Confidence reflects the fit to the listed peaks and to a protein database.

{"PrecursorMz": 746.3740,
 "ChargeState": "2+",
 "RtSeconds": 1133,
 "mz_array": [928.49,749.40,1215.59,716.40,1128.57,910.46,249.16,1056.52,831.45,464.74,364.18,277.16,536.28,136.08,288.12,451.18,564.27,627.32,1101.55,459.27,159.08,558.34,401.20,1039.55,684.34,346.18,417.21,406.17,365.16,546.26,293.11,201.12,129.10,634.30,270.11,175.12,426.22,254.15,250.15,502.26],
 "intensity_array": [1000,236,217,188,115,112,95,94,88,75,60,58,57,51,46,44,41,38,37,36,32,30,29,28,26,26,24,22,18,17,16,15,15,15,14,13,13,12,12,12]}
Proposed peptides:
- YLSAEPN(+0.98)GTVVANR | secure, 99%
PTMs: deamidation on N7
Elemental formula: C64H102N18O23
Calculated mass: 1490.7365 Da
Explained intensity: 74%
Cleavages seen: 8 of 13
Neutral mass: 1490.733 Da
Order taken from the database: Y1-L2, A4-E5, G8-T9, V11-N13
Labelled peaks: 175.12 is y1; 249.16 is a2; 277.16 is b2; 288.12 is int SAE; 346.18 is b3-18; 364.18 is b3; 401.20 is int LSAE; 417.21 is b4-18; 459.27 is y4; 464.74 is y9^2+; 546.26 is b5-18; 558.34 is y5; 564.27 is b5; 716.40 is y7; 831.45 is y8; 910.46 is y9-18; 928.49 is y9; 1128.57 is y11; 1215.59 is y12

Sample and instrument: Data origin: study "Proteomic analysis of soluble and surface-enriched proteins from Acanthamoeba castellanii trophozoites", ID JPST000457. Sample details: organism: Acanthamoeba castellanii; material: trophozoite cells; method: SDS-PAGE gel bands, nanoESI LC-MS/MS. Enzyme: trypsin.